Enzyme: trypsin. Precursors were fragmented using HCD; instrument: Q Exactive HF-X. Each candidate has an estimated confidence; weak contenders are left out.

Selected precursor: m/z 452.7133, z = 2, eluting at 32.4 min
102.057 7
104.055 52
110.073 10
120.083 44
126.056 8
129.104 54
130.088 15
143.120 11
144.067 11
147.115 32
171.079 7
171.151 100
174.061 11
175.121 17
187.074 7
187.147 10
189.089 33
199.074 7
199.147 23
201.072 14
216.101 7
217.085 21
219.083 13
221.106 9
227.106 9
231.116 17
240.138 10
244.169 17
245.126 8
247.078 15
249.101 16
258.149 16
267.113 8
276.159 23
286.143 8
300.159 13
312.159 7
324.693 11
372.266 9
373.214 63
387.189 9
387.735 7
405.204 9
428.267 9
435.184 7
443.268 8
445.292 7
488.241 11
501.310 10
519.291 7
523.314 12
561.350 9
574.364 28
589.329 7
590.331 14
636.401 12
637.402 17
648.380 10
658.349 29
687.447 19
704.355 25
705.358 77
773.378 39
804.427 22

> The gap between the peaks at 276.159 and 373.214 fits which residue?
The gap is 97.055, which matches proline (P), residue mass 97.053.

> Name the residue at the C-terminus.
It is lysine (K).

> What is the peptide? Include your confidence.
MDGIDPEK (prob. 99%)

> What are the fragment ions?
imm E 102.057, imm M 104.055, y1-H2O 129.104, y1-NH3 130.088, y1 147.115, a2 219.083, b2 247.078, y2-H2O 258.149, y2 276.159, int DGI 286.143, y3 373.214, y7²⁺ 387.189, y4 488.241, y6 658.349, y7 773.378

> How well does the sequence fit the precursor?
m/z calculated: 452.7077. Resulting error: +12.4 ppm.

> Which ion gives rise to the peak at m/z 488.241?
The ion observed at m/z 488.241 is y4. It represents the last 4 residues (DPEK), charge 1+.

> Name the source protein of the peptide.
Phenylalanine--tRNA ligase alpha subunit (pheS, A0AB35FXA9, Leuconostoc gelidum), residues 300 to 307 (other genes whose proteins hold it: 1).

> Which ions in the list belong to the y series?
y1, y2, y3, y4, y6 and y7.